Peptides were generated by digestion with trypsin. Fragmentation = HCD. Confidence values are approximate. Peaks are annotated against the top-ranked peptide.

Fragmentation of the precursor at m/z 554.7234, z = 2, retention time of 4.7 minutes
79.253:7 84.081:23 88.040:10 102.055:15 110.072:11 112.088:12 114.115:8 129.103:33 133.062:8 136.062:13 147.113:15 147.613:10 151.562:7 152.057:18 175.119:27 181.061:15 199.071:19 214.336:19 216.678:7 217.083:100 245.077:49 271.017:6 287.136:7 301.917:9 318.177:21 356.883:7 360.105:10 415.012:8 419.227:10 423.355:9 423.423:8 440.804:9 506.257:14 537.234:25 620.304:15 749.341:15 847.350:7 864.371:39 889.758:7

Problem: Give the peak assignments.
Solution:
m/z 84.081: imm(K-NH3)
m/z 88.040: a_1
m/z 102.055: imm(E)
m/z 129.103: y_1-H2O
m/z 147.113: y_1
m/z 217.083: a_2
m/z 245.077: b_2
m/z 318.177: y_3
m/z 360.105: b_3
m/z 419.227: y_4
m/z 506.257: y_5
m/z 620.304: y_6
m/z 749.341: y_7
m/z 847.350: y_8-NH3
m/z 864.371: y_8

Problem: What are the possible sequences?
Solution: DEDENSTGNK
Match probability: 99%

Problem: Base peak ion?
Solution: Ion a_2 is the peak at m/z 217.083: the first 2 residues (DE), charge 1+, minus CO.

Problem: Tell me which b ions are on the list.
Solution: b2 and b3.